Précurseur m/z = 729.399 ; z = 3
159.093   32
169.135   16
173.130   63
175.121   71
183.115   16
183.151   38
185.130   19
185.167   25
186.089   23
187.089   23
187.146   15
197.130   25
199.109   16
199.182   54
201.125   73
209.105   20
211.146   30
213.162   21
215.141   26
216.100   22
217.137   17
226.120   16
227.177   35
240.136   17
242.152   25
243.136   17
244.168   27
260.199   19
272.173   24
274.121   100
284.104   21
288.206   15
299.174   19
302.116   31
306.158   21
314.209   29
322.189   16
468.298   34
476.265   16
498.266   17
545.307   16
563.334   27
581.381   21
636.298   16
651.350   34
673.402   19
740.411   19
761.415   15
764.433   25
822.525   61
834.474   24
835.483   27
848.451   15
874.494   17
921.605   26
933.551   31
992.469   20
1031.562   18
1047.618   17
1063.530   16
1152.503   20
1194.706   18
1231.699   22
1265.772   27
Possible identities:
- DWSQPAHVAC(cam)IVGALLHALK	90%
Modified residues: carbamidomethylation on C10
Explained intensity: 34%
Backbone bonds with an ion: 10 of 19
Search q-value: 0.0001
Species: Rattus norvegicus
Ions assigned: 274.12 [a2] | 822.53 [y8] | 468.30 [y4] | 159.09 [Imm-W] | 302.12 [b2] | 314.21 [y3-NH3] | 835.48 [y16²⁺] | 1265.77 [y12] | 921.61 [y9] | 242.15 [int(GAL)] | 306.16 [int(PAH)] | 581.38 [y5] | 284.10 [b2-H2O] | 1152.50 [b10] | 992.47 [b9] | 260.20 [y2] | 1194.71 [y11] | 476.27 [int(PAHVA)] | 322.19 [int(LHA)] | 636.30 [int(PAHVAC(cam))]

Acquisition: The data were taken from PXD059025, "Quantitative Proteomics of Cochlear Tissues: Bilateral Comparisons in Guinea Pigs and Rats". The study covers Rattus norvegicus and Cavia porcellus. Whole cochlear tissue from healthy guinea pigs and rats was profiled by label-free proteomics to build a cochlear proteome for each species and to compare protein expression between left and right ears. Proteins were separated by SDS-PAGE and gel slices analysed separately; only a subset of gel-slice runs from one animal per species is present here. The sample: run type: fraction series; material: cochlea (whole tissue); health: healthy; extract: SDS-PAGE in-gel trypsin digest; fraction: gel slice 4. Proteins were subjected to digestion with trypsin. Instrument and fragmentation method: Q Exactive, HCD.